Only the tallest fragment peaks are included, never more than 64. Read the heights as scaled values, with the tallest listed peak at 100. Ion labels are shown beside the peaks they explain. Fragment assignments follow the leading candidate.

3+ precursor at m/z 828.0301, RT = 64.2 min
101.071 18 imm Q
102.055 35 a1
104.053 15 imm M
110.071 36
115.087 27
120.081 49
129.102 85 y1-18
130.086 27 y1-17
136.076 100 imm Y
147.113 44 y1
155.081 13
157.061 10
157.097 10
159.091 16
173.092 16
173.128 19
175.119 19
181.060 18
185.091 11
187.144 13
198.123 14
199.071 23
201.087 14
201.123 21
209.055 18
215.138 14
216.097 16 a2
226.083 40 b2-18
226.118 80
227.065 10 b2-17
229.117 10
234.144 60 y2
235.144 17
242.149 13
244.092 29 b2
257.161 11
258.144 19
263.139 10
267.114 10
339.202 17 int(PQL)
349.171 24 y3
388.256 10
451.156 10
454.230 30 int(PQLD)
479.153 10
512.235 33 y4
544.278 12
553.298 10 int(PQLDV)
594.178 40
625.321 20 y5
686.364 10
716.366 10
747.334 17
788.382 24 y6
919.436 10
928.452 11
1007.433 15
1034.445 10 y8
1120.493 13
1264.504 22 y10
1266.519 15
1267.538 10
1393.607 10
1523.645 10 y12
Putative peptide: ENPQLDVYMKDDDMYLYDSK
Est. probability: 0.99
PTMs: none
Elemental formula: C108H160N24O39S2
Share of listed intensity explained: 48%
Backbone bonds with an ion: 10 of 19
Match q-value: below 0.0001
Stretches of unproven order: E1-N2, P3-Y8, M9-K10, D13-M14

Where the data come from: Origin (species): Drosophila melanogaster. Digestion was done with trypsin. Mass spectrometer: Q Exactive. Fragmentation method: HCD.